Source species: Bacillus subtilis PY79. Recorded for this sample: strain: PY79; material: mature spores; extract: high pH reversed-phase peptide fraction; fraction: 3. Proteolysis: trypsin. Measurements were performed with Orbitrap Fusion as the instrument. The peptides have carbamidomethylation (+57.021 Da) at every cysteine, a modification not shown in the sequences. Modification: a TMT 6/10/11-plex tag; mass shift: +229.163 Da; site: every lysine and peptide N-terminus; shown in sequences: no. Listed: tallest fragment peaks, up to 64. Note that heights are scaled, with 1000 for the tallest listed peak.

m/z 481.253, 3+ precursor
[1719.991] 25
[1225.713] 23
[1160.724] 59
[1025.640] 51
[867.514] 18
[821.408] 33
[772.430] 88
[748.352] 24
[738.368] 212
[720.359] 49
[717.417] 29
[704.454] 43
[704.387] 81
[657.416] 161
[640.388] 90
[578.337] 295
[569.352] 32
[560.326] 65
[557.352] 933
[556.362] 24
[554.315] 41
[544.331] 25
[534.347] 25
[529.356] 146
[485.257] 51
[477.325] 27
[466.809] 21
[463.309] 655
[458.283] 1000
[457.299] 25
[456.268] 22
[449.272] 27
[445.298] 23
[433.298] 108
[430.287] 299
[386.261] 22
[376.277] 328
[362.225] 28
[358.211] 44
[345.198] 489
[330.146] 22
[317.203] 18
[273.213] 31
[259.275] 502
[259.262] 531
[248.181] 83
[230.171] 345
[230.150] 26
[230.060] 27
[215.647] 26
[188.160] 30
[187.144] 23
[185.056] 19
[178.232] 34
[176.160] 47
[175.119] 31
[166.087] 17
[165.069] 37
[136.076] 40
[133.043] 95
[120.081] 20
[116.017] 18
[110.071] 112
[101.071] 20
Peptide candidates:
#1 DIVM[+15.9949]CDSK (confidence 0.99)
Modified residues: oxidation on M4; Intensity explained: 65%; Bond coverage: 7 of 7; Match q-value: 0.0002; Species: Bacillus subtilis; Neutral mass: 1440.737 Da; Order not fixed by the main ion series: none
Annotated peaks: 133.043 Imm-C(cam); 230.171 cleaved tag; 317.203 a1; 345.198 b1; 376.277 y1; 430.287 a2; 445.298 y2-H2O; 458.283 b2; 463.309 y2; 529.356 a3; 557.352 b3; 560.326 y3-H2O; 578.337 y3; 640.388 b4-CH4SO; 704.387 b4; 720.359 y4-H2O; 738.368 y4; 821.408 y5-CH4SO